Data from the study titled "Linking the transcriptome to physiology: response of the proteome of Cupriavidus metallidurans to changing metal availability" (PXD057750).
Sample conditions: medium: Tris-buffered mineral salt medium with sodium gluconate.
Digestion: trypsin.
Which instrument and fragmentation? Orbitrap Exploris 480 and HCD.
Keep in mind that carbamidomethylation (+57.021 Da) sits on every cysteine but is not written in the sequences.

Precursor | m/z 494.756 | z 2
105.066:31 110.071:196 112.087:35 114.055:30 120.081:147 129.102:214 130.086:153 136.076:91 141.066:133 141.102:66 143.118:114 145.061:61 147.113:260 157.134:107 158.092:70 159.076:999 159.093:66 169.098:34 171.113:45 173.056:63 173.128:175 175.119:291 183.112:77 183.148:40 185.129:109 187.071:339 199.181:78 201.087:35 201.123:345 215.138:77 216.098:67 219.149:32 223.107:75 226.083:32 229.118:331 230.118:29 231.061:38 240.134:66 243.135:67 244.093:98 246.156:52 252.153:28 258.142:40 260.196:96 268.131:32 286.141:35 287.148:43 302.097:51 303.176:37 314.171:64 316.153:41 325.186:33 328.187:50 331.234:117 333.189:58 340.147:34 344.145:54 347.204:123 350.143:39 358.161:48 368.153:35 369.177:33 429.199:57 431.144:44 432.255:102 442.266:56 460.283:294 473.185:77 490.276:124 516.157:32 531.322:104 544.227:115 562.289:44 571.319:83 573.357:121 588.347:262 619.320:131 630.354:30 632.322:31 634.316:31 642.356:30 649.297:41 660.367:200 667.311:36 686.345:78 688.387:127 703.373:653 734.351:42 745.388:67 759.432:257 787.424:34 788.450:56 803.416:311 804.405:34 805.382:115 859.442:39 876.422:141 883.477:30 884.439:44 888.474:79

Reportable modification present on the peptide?
No modification to report.

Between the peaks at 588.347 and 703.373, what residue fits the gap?
The difference is 115.026, which corresponds to aspartate (D), residue mass 115.027.

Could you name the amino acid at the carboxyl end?
R, arginine.

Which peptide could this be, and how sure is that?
{"DGIDQLTAR": "99%"}

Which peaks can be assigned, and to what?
{"y6": 703.373, "y4": 460.283, "y1": 175.119, "y5": 588.347, "y3": 347.204, "y5-NH3": 571.319, "y6-NH3": 686.345, "y1-NH3": 158.092, "b2": 173.056, "a2": 145.061, "y2": 246.156, "a3": 258.142, "b3": 286.141, "imm(R-NH3)": 112.087, "b3-H2O": 268.131}